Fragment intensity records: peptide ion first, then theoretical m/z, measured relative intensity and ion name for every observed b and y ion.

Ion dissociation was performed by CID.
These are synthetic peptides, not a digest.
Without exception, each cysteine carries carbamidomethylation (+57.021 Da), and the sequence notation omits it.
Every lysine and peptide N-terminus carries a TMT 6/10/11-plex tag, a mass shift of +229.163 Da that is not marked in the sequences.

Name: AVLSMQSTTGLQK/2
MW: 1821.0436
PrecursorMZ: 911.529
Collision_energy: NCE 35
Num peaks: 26
301.207 51 b1+
376.276 52 y1+
400.276 92 b2+
504.334 39 y2+
513.360 85 b3+
600.392 77 b4+
617.418 19 y3+
674.440 66 y4+
711.895 2 y11++
731.432 46 b5+
761.429 1 y12++
775.488 54 y5+
859.491 91 b6+
876.535 47 y6+
946.523 41 b7+
963.567 98 y7+
1047.571 22 b8+
1091.626 54 y8+
1148.618 21 b9+
1205.640 22 b10+
1222.666 54 y9+
1309.698 100 y10+
1318.724 37 b11+
1422.782 65 y11+
1446.782 29 b12+
1521.851 28 y12+

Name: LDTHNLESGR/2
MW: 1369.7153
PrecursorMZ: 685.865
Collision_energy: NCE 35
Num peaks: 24
232.140 1 y2+
319.172 27 y3+
343.254 16 b1+
405.719 18 b5++
448.215 9 y4+
457.228 6 y8++
458.281 100 b2+
462.261 11 b6++
514.741 2 y9++
526.782 17 b7++
559.329 12 b3+
561.299 16 y5+
570.298 7 b8++
598.809 4 b9++
675.342 9 y6+
696.388 10 b4+
810.431 16 b5+
812.401 18 y7+
913.449 99 y8+
923.515 12 b6+
1028.476 28 y9+
1052.557 32 b7+
1139.589 1 b8+
1196.611 10 b9+

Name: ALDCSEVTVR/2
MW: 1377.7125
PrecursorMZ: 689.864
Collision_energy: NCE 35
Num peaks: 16
274.187 2 y2+
301.207 16 b1+
375.235 4 y3+
414.291 13 b2+
474.303 31 y4+
483.221 1 y8++
529.318 100 b3+
603.346 5 y5+
776.381 8 b5+
850.409 90 y7+
905.424 41 b6+
965.436 19 y8+
1004.492 19 b7+
1078.520 19 y9+
1105.540 12 b8+
1204.608 13 b9+